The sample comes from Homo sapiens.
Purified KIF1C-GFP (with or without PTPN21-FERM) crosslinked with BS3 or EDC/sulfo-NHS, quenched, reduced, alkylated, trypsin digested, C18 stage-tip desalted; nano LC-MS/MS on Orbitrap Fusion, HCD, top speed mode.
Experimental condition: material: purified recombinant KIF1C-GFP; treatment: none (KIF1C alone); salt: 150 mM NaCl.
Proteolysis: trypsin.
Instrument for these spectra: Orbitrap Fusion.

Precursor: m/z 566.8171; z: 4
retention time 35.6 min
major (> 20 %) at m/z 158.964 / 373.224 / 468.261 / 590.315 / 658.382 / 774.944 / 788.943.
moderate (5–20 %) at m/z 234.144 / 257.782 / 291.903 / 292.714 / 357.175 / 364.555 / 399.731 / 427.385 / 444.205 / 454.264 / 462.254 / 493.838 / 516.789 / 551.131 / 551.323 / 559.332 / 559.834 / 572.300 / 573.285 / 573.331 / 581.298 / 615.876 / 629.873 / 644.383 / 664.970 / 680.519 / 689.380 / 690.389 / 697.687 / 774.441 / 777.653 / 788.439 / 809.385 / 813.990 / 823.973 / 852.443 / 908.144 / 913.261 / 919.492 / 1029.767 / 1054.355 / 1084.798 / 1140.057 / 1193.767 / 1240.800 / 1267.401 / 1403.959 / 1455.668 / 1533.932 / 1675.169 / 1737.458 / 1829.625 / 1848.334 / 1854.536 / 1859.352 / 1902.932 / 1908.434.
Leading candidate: GSLRVREHPILGPYVQDLSK (confidence 99%)
Molecular formula: C101H166N30O29
Calculated monoisotopic mass: 2263.2437 Da
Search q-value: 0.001
Organism: Homo sapiens
Observed mass: 2263.239 Da
Order not fixed by the main ion series: G1-E7, D17-L18, S19-K20
Matched peaks: 658.382 b(12)^2; 468.261 b(8)^2; 788.943 b(14)^2 iso1; 590.315 y(5); 573.331 b(10)^2; 788.439 b(14)^2; 462.254 y(4); 852.443 y(7); 234.144 y(2); 573.285 y(5)-NH3; 689.380 y(6); 629.873 b(11)^2; 399.731 b(7)^2; 516.789 b(9)^2; 444.205 int. QDLS; 357.175 int. QDL; 572.300 y(5)-H2O